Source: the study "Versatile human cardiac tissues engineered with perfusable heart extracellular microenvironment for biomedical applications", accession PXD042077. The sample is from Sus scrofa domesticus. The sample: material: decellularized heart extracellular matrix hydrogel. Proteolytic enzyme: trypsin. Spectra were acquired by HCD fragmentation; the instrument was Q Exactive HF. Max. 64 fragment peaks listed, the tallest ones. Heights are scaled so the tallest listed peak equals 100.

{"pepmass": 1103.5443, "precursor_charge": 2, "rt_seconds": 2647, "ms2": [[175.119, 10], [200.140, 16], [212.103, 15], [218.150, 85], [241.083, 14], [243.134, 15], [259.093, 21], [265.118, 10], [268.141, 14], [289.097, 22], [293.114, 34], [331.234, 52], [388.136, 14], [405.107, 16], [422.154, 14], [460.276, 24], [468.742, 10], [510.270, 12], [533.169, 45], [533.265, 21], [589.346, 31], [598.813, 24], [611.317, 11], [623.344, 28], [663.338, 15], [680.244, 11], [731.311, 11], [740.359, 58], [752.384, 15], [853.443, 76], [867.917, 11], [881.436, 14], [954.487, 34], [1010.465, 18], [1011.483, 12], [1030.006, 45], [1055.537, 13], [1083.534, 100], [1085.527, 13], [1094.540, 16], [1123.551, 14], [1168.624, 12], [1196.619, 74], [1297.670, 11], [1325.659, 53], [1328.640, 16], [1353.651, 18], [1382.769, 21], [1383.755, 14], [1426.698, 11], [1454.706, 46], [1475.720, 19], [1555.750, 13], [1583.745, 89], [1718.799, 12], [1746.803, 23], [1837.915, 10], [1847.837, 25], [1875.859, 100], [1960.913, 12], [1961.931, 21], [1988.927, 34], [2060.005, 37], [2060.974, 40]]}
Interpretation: [-17.0265]-QREITEITEIEEEYEIAK
Certainty: 99%
Chemical formula: C96H152N22O37
Theoretical neutral mass: 2205.0689 Da
Backbone bonds with an ion: 14 of 17
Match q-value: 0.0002
Stretches of unproven order: Q1-R2, E3-I4, A17-K18
Assignments:
y2-H2O: 200.140
y2: 218.150
EE-H2O internal: 241.083
EI internal: 243.134
EE internal: 259.093
EY-CO internal: 265.118
b2: 268.141
EY internal: 293.114
y3: 331.234
EEE internal: 388.136
EEY internal: 422.154
y4: 460.276
b4: 510.270
b9-H2O++: 533.265
b10++: 598.813
b5: 611.317
y5: 623.344
b11++: 663.338
b6: 740.359
y6: 752.384
b7: 853.443
y7: 881.436
b8: 954.487
y8: 1010.465
a9: 1055.537
b9: 1083.534
parent-H2O++: 1094.540
y9: 1123.551
a10: 1168.624
b10: 1196.619
a11: 1297.670
b11: 1325.659
y11: 1353.651
b12: 1454.706
a13: 1555.750
b13: 1583.745
b14: 1746.803
b15: 1875.859
b16: 1988.927